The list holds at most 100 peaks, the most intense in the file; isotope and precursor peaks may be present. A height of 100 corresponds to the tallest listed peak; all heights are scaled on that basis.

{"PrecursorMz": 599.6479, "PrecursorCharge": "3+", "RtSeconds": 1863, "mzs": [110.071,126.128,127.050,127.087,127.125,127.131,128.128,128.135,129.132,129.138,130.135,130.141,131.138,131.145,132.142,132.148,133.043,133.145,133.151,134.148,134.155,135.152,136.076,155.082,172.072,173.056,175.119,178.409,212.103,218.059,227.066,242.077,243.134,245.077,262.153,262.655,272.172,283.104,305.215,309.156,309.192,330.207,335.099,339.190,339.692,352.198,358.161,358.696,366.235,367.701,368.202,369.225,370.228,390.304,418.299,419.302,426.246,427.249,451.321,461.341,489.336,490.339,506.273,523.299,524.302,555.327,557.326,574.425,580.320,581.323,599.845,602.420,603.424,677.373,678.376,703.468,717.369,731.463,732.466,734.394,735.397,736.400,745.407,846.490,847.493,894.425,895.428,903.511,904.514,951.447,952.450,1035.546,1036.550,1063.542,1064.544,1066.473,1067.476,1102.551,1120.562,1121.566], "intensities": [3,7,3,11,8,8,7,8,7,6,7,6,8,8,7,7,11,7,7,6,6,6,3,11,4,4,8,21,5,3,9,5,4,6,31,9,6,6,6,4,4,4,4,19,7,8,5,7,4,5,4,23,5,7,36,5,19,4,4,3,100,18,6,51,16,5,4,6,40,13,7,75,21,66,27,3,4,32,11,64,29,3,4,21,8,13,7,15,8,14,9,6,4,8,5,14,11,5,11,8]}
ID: [+304.2071]-LALEDGC[+57.0215]GPGPGPPR
Certainty: 99%
Mods: a TMTpro tag on the N-terminus and carbamidomethylation on C7
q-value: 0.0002
Order not shown by the fragments: none
Annotation: 175.12 = y1, 272.17 = y2, 369.23 = y3, 426.25 = y4, 523.30 = y5, 262.15 = y5 2+, 580.32 = y6, 677.37 = y7, 339.19 = y7 2+, 734.39 = y8, 367.70 = y8 2+, 894.43 = y9, 951.45 = y10, 1066.47 = y11, 418.30 = b1, 489.34 = b2, 602.42 = b3, 731.46 = b4, 846.49 = b5, 903.51 = b6, 1063.54 = b7, 1120.56 = b8, 352.20 = y3-NH3, 506.27 = y5-NH3, 717.37 = y8-NH3, 1102.55 = b8-H2O, 390.30 = a1, 461.34 = a2, 574.43 = a3, 703.47 = a4, 1035.55 = a7, 127.09 = internal GP-CO, 155.08 = internal GP, 173.06 = internal DG, 212.10 = internal GPG, 218.06 = internal GC[+57.0215], 227.07 = internal ED-H2O, 243.13 = internal LE, 245.08 = internal ED, 309.16 = internal GPGP, 358.16 = internal LED, 133.04 = imm C(cam), 305.22 = intact tag, 126.13 = reporter, 127.13 = reporter, 127.13 = reporter, 128.13 = reporter, 128.14 = reporter, 129.13 = reporter, 129.14 = reporter, 130.14 = reporter, 130.14 = reporter, 131.14 = reporter, 131.15 = reporter, 132.14 = reporter, 132.15 = reporter, 133.15 = reporter, 133.15 = reporter, 134.15 = reporter, 134.16 = reporter, 135.15 = reporter, 262.66 = y5 2+ isotope, 339.69 = y7 2+ isotope, 368.20 = y8 2+ isotope, 370.23 = y3 isotope, 419.30 = b1 isotope, 427.25 = y4 isotope, 490.34 = b2 isotope, 524.30 = y5 isotope, 581.32 = y6 isotope, 603.42 = b3 isotope, 678.38 = y7 isotope, 732.47 = b4 isotope, 735.40 = y8 isotope, 736.40 = y8 2nd isotope, 847.49 = b5 isotope, 895.43 = y9 isotope, 904.51 = b6 isotope, 952.45 = y10 isotope, 1036.55 = a7 isotope, 1064.54 = b7 isotope, 1067.48 = y11 isotope, 1121.57 = b8 isotope

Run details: Species: Homo sapiens. Digest: trypsin. Measured on Orbitrap Fusion Lumos (HCD).